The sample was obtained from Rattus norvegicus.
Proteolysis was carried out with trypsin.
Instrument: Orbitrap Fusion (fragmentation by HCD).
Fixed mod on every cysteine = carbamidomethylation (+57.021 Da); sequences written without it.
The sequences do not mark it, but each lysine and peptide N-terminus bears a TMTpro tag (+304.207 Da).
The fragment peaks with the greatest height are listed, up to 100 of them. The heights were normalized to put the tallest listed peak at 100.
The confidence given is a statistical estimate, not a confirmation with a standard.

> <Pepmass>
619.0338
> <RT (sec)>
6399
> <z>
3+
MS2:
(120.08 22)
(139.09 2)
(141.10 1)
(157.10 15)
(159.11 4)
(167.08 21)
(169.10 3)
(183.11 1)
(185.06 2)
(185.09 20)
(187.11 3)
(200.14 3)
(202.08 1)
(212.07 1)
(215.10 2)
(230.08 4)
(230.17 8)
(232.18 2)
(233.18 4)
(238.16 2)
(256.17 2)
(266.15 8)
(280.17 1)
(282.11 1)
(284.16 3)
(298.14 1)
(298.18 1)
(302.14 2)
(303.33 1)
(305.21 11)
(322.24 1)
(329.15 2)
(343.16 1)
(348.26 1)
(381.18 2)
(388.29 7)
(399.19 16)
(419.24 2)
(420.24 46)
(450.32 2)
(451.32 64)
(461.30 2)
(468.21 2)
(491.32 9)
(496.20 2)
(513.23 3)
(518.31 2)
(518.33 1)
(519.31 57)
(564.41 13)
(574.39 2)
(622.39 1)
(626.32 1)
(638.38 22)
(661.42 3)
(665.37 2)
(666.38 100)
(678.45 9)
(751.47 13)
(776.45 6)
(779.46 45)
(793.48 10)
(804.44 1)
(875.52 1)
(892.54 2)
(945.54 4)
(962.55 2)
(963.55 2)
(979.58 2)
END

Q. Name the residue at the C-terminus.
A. Residue: lysine (K).

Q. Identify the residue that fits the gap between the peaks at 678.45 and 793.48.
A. gap=115.03; residue=aspartate (D); residue mass=115.03

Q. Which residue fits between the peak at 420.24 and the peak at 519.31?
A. The residue mass of valine (V) is 99.07, which matches the gap of 99.07.

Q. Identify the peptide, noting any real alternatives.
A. DVFLPSVDNLK
Confidence: 99%

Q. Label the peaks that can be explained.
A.
451.32 → y(1)
564.41 → y(2)
678.45 → y(3)
793.48 → y(4)
892.54 → y(5)
979.58 → y(6)
420.24 → b(1)
519.31 → b(2)
666.38 → b(3)
779.46 → b(4)
963.55 → b(6)
661.42 → y(3)-NH3
776.45 → y(4)-NH3
875.52 → y(5)-NH3
962.55 → y(6)-NH3
945.54 → b(6)-H2O
491.32 → a(2)
638.38 → a(3)
751.47 → a(4)
157.10 → PS-CO internal
159.11 → SV-CO internal
167.08 → PS-H2O internal
169.10 → SV-H2O internal
185.09 → PS internal
187.11 → SV internal
202.08 → DN-CO internal
215.10 → VD internal
230.08 → DN internal
266.15 → PSV-H2O internal
280.17 → LPS-H2O internal
284.16 → PSV internal
298.18 → LPS internal
302.14 → SVD internal
329.15 → VDN internal
343.16 → DNL internal
399.19 → PSVD internal
513.23 → PSVDN internal
626.32 → PSVDNL internal
120.08 → Imm-F
305.21 → intact tag

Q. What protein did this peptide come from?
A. Lectin, mannose-binding 2-like (Lman2l, A0A8I6G604), residues 328 to 338.

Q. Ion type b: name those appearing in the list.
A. b1, b2, b3, b4 and b6.

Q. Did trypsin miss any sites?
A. Count: 0.

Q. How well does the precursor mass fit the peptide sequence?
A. Theoretical m/z = 619.0322, thus error = +2.6 ppm.